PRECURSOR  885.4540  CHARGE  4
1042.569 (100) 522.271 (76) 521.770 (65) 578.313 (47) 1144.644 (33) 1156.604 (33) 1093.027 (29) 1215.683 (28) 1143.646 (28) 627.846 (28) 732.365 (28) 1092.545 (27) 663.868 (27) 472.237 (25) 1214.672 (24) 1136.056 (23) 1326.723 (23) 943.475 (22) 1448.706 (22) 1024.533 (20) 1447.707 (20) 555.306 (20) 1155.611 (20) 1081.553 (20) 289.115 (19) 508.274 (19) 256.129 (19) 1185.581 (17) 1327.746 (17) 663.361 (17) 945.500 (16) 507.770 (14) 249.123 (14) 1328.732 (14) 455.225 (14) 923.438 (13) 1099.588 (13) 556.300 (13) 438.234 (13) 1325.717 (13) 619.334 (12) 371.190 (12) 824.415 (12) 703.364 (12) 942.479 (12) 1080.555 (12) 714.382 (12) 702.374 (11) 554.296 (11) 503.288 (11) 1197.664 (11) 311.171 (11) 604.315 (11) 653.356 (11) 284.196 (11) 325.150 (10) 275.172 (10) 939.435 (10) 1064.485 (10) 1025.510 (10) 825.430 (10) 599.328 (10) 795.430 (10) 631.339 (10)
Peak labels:
275.172	y3 +GAK
503.288	y5 +VE
1064.485	y10
1447.707	y14
923.438	y17(2+) +FGH(cam)
1092.545	y20(2+) +PQI
1136.056	y21(2+) +S
1185.581	y22(2+) +V
942.479	y27(3+)
714.382	b7
1448.706	y14 M+1
Proposed sequence: IMEGLAVPASSIVSPQIFGH(cam)PGTKPDAYDVEGAK - very low, 30%; else IMEGLAVPASSIVSPQIFGHPGTK(cam)PDAYDVEGAK - very low, 5%
Observed mass: 3537.787 Da

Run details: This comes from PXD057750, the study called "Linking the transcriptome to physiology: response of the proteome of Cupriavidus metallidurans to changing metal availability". Sample origin: Cupriavidus metallidurans CH34. Conditions of this sample: medium: Tris-buffered mineral salt medium with sodium gluconate. Protease for the digest: trypsin. Fragmentation: HCD; instrument: Orbitrap Exploris 480.